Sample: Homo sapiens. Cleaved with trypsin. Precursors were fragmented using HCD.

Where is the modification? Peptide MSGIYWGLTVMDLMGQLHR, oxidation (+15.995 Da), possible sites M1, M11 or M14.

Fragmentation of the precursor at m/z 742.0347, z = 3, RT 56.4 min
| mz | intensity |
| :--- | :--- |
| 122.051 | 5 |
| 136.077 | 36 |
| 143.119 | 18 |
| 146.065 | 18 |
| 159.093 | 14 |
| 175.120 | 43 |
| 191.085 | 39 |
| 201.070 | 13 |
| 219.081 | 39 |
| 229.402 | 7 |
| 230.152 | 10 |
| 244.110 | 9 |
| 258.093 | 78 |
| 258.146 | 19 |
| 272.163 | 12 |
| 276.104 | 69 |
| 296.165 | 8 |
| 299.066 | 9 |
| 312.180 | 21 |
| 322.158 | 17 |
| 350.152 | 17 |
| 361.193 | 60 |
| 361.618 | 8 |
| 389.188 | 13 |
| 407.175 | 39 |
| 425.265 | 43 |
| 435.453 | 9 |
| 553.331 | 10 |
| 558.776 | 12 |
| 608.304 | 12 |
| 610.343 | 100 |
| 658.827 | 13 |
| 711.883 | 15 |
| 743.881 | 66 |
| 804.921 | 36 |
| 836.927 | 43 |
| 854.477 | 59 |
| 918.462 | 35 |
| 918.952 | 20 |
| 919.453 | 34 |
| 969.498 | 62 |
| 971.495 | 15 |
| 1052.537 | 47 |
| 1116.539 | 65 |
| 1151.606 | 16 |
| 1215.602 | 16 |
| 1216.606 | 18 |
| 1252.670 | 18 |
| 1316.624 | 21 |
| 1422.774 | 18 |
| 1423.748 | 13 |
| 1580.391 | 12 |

Agreement with y7 at 854.477 and y8 at 969.498 is found for M11 but not for M14. M11 accounts for b3 at 276.104, y13++ at 743.881 and y9 at 1116.539, which M1 cannot do. Site: M11. Peptide: MSGIYWGLTVM[+15.9949]DLMGQLHR.

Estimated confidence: 99%
Fragment ions:
imm Y 136.077
imm W 159.093
y1 175.120
a2 191.085
b2-H2O 201.070
b2 219.081
internal WG 244.110
b3-H2O 258.093
internal SGI 258.146
internal GLT 272.163
b3 276.104
y2 312.180
internal YW-CO 322.158
internal YW 350.152
a4 361.193
b4 389.188
internal YWG 407.175
y3 425.265
y4 553.331
y9++ 558.776
y10++ 608.304
y5 610.343
y11++ 658.827
y13-CH4SO++ 711.883
y13++ 743.881
y14-CH4SO++ 804.921
y14++ 836.927
y7 854.477
y15++ 918.462
y8 969.498
y9-CH4SO 1052.537
y9 1116.539
y10-CH4SO 1151.606
y10 1215.602
y10 M+1 1216.606